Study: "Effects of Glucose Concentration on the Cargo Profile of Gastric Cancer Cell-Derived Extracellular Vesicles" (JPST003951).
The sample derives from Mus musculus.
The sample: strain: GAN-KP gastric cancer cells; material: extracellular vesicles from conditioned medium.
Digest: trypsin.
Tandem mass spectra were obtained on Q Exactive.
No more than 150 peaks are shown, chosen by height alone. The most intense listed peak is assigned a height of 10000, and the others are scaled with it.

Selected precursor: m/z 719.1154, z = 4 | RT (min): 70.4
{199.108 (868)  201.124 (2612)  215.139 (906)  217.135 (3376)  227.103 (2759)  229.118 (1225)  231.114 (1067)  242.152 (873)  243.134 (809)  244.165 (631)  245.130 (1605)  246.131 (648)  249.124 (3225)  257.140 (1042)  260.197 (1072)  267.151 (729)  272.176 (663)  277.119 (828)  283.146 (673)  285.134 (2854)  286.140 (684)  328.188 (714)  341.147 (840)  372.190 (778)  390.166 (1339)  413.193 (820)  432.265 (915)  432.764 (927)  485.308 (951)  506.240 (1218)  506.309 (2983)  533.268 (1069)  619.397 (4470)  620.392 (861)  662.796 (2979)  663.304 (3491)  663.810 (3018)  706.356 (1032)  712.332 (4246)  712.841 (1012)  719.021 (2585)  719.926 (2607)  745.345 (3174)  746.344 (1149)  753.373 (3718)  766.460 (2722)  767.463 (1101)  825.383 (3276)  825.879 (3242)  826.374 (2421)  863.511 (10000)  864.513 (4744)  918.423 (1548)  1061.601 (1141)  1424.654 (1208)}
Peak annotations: {"199.108": "internal PT", "217.135": "internal PF-CO", "227.103": "internal PE", "231.114": "internal FT-H2O", "245.130": "internal PF", "246.131": "internal PF+i", "249.124": "internal FT", "257.140": "a2", "285.134": "b2", "286.140": "b2+i", "390.166": "internal PEY", "413.193": "b3", "432.265": "y7^2", "432.764": "y7^2+i", "506.240": "internal FTAW", "506.309": "y4", "619.397": "y5", "662.796": "b11^2", "712.332": "b12^2", "766.460": "y6", "767.463": "y6+i", "825.383": "b14^2", "825.879": "b14^2+i", "826.374": "b14^2+2i", "863.511": "y7", "864.513": "y7+i", "918.423": "b7", "1061.601": "y9"}
First choice: HFQFTAWPDHGVPEYPTPFLAFLR
Assignment confidence: good
Mods: none
Theoretical neutral mass: 2872.4126 Da
Mass error: +6.9 ppm
Share of listed intensity explained: 63%
Cleavages seen: 11 of 23
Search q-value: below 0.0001
Organism: Mus musculus